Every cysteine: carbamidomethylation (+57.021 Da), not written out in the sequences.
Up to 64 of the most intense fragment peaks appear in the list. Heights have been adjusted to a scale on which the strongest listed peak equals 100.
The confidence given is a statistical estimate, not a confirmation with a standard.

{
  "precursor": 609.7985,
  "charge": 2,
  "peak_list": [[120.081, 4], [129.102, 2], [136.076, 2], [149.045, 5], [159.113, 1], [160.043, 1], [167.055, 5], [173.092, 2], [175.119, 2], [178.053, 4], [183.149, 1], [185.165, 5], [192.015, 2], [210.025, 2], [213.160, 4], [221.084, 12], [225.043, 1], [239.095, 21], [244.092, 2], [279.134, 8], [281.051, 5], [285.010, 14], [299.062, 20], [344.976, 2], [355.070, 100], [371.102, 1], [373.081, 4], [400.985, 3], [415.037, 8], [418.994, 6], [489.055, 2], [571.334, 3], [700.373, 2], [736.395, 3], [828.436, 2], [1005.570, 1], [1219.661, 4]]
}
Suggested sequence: GDAFQEPLWR (confidence 90%)
PTMs: none
Formula: C56H79N15O16
Mass error: -0.4 ppm
Measured neutral mass: 1217.582 Da
Fragment ions: 175.12 [y1], 571.33 [y4], 700.37 [y5], 828.44 [y6], 244.09 [b3], 120.08 [imm(F)]

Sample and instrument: Proteins were cut into peptides with trypsin. Mass spectrometer used: Orbitrap Fusion. Fragments with a clear isotope pattern were recalculated as singly charged ions.